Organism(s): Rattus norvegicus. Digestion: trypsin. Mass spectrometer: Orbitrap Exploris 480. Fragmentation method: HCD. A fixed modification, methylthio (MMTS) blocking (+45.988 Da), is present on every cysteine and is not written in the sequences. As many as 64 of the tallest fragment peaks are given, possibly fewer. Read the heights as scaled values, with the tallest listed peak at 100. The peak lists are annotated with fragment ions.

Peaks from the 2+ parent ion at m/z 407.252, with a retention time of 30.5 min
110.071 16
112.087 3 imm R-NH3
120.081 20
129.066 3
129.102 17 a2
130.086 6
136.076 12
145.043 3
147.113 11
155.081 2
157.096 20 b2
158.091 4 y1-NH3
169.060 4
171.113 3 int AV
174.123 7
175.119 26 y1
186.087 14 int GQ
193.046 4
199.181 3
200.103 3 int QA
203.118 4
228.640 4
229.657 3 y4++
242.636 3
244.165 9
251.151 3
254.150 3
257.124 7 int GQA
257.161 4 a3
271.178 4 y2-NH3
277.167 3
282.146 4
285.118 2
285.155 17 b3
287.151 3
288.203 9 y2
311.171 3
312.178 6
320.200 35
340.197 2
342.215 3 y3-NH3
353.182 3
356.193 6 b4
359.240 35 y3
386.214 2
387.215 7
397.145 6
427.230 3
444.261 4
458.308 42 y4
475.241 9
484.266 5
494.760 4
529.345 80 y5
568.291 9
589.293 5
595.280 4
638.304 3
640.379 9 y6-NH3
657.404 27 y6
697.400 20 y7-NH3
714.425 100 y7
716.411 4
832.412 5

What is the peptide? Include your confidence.
VGQAVALR
ID confidence: secure

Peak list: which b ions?
b2, b3 and b4.

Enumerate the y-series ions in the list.
y1, y2, y3, y4, y5, y6 and y7.

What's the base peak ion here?
The peak at m/z 714.425 is the ion y7, which here means the last 7 residues (GQAVALR), charge 1+.

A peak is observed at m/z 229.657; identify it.
At m/z 229.657 the ion is y4++, which denotes the last 4 residues (VALR), charge 2+.